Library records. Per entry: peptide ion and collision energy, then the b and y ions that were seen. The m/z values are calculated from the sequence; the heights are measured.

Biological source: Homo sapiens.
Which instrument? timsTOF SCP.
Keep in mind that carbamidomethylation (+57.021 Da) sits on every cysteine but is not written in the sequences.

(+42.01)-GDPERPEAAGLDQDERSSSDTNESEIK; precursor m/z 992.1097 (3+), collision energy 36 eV
476.271 83 y4
694.315 53 b6
741.339 100 y13 2+
820.405 95 y7
823.358 63 b7
862.882 98 y15 2+
920.396 87 y16 2+
965.432 95 b9
1196.528 79 y11
1481.671 8 y13

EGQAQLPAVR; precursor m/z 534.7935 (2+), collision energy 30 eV
315.130 37 b3
345.224 45 y3
386.167 36 b4
442.277 100 y4
514.226 24 b5
555.361 78 y5
627.310 33 b6
683.420 87 y6
724.362 18 b7
754.457 54 y7
795.400 29 b8
882.516 21 y8
939.537 31 y9

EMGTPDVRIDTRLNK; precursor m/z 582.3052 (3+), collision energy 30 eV
316.198 40 y5 2+
557.838 100 y9 2+
615.352 49 y10 2+
631.239 26 b6
631.389 32 y5
663.878 74 y11 2+
742.913 41 y13 2+
799.901 17 b14 2+

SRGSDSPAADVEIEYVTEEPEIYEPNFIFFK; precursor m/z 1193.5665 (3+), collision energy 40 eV
294.181 42 y2
441.250 100 y3
503.221 19 b5
522.241 53 b11 2+
554.334 27 y4
590.253 24 b6
643.305 54 b13 2+
701.402 29 y5
707.826 58 b14 2+
758.343 30 b8
772.395 40 y12 2+
789.358 60 b15 2+
815.445 28 y6
836.917 26 y13 2+
838.892 47 b16 2+
889.416 4 b17 2+
912.498 17 y7
944.407 18 b10
951.962 47 y15 2+
953.937 32 b18 2+
1018.458 68 b19 2+
1041.540 18 y8
1043.475 27 b11
1066.985 54 b20 2+
1083.027 31 y17 2+
1131.506 47 b21 2+
1188.048 35 b22 2+
1204.604 44 y9
1269.580 36 b23 2+
1285.602 20 b13
1317.688 24 y10
1334.101 34 b24 2+
1543.783 18 y12
1569.725 19 b28 2+
1643.259 38 b29 2+
1672.826 10 y13

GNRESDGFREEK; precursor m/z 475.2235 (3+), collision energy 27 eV
272.627 49 b5 2+
276.155 20 y2
328.173 21 b3
354.687 30 y5 2+
383.198 100 y6 2+
405.198 33 y3
457.215 55 b4
484.228 45 y8 2+
510.236 47 b9 2+
544.247 39 b5
548.749 31 y9 2+
561.299 19 y4
574.758 69 b10 2+
639.279 47 b11 2+
659.274 44 b6
683.821 31 y11 2+
708.367 16 y5
716.296 33 b7
765.389 28 y6
967.448 7 y8
1096.491 13 y9

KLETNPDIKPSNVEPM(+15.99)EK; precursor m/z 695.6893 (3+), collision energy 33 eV
371.229 19 b3
399.703 18 b7 2+
423.191 27 y3
456.245 23 b8 2+
472.277 11 b4
520.244 73 y4
520.293 25 b9 2+
523.745 100 y9 2+
586.320 17 b5
587.792 49 y10 2+
612.335 23 b11 2+
644.334 48 y11 2+
649.286 11 y5
718.891 44 b13 2+
748.355 28 y6
750.374 25 y13 2+
783.412 27 b14 2+
798.399 28 b7
807.396 16 y14 2+
857.919 21 y15 2+
862.398 20 y7
911.483 20 b8
922.441 26 y16 2+
949.430 18 y8
969.977 21 b17 2+
978.983 19 y17 2+
1039.578 13 b9
1046.482 23 y9
1402.688 4 y12

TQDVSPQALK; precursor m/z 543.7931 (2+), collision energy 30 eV
345.140 82 b3
444.209 56 b4
556.345 70 y5
643.377 81 y6
742.446 51 y7
857.473 100 y8
985.531 40 y9

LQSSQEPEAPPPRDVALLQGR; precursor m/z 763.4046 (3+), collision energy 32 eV
242.150 61 b2
329.182 100 b3
416.214 64 b4
473.283 9 y4
544.273 30 b5
657.404 34 y6
659.883 39 y12 2+
673.315 33 b6
695.402 19 y13 2+
766.871 25 b14 2+
770.368 13 b7
808.449 32 y15 2+
816.405 83 b15 2+
872.971 42 y16 2+
899.411 29 b8
937.000 22 y17 2+
970.448 28 b9
980.516 55 y18 2+
1024.032 22 y19 2+